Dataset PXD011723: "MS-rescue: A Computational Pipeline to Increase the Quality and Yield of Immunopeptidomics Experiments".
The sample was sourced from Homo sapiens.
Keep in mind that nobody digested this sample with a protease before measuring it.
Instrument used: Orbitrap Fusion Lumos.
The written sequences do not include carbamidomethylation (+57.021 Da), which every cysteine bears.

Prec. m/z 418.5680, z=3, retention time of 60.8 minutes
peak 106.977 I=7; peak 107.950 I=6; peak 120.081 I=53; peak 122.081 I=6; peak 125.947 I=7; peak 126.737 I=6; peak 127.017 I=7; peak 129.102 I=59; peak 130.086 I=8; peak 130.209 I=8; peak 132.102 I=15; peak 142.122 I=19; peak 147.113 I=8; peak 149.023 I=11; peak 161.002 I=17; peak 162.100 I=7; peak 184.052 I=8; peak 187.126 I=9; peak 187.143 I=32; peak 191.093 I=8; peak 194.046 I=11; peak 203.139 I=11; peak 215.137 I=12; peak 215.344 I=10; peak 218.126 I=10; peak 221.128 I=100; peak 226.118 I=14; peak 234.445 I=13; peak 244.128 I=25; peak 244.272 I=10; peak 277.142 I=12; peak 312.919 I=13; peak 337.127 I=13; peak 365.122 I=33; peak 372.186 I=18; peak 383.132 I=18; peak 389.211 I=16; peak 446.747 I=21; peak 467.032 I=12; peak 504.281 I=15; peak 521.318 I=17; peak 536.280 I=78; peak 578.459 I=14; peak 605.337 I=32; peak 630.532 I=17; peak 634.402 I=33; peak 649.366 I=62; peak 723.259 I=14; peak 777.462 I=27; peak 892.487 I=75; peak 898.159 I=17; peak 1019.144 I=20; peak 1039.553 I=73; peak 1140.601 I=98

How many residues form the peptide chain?
The peptide is 10 residues long.

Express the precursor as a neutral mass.
A neutral mass of 1252.682 Da follows from (m/z − 1.00728) × 3.

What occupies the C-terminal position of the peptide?
Lysine, i.e. K.

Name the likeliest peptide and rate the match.
1. ITFDKIFNQK | 0.99

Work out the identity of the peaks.
imm(F) 120.081 | y(1)-H2O 129.102 | y(1)-NH3 130.086 | y(1) 147.113 | a(2) 187.143 | b(2) 215.137 | int(DK) 244.128 | y(3)-NH3 372.186 | y(3) 389.211 | y(7)^2 446.747 | int(FDKI) 504.281 | y(4) 536.280 | y(5) 649.366 | y(6) 777.462 | y(7) 892.487 | y(8) 1039.553 | y(9) 1140.601

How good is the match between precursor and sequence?
From the calculated m/z, 418.5678, an error of +0.5 ppm follows.

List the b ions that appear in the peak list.
b2.

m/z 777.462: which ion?
That peak, m/z 777.462, is y(6): the last 6 residues (KIFNQK), charge 1+.